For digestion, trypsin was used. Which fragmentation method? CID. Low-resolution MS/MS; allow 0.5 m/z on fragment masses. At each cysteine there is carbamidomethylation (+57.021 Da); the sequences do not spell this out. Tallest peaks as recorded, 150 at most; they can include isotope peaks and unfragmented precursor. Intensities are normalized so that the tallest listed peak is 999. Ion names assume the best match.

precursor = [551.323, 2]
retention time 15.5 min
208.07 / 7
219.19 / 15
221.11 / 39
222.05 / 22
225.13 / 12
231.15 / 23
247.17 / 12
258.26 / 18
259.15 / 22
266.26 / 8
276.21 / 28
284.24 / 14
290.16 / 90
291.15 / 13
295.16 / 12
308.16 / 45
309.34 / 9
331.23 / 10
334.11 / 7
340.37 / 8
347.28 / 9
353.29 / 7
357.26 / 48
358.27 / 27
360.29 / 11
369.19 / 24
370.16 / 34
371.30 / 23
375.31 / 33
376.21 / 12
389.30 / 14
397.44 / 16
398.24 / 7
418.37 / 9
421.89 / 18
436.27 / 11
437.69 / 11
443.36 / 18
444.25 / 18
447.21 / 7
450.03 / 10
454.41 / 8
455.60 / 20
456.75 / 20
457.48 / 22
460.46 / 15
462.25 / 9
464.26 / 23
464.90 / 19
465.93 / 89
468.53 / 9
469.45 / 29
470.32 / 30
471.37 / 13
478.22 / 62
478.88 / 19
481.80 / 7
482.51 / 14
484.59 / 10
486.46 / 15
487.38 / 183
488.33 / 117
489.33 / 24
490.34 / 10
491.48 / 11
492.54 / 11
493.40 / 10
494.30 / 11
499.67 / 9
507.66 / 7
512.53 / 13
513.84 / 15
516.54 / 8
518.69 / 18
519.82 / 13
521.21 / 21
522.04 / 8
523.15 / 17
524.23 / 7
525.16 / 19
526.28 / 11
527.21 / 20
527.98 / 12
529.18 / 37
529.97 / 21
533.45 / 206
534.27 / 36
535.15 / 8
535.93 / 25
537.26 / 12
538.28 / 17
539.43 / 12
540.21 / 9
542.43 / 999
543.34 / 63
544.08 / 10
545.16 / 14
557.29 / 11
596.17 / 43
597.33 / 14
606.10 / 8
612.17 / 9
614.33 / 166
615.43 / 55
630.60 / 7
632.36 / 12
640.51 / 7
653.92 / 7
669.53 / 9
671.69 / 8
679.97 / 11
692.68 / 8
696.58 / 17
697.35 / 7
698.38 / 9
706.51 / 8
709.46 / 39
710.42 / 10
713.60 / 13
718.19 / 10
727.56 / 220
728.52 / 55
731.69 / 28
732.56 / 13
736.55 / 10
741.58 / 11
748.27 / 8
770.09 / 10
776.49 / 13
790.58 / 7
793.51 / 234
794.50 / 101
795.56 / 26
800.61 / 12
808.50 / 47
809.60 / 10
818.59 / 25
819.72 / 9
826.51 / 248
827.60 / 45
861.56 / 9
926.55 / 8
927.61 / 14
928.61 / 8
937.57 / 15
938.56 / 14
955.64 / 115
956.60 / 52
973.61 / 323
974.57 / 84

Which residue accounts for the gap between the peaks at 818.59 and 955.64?
A difference of 137.05 is observed; it matches histidine (H), residue mass 137.06.

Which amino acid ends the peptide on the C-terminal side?
K, that is, lysine.

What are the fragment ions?
b2-17 (259.15) | b2 (276.21) | b3-18 (357.26) | b3 (375.31) | b3+i (376.21) | y9^2 (487.38) | b4 (488.33) | b4+i (489.33) | parent-18^2 (542.43) | y6 (614.33) | y7-18 (709.46) | y7-18+i (710.42) | y7 (727.56) | y7+i (728.52) | y8-18 (808.50) | y8-18+i (809.60) | b8 (818.59) | b8+i (819.72) | y8 (826.51) | y8+i (827.60) | b9 (955.64) | y9 (973.61) | y9+i (974.57)

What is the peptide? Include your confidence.
KFVLGSVSHK (99%)

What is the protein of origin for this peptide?
Universal stress protein family protein (NWMN_1600, A0A0H3K8R0), residues 115 to 124.

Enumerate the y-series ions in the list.
y6, y7, y8 and y9.

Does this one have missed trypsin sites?
1, after K1.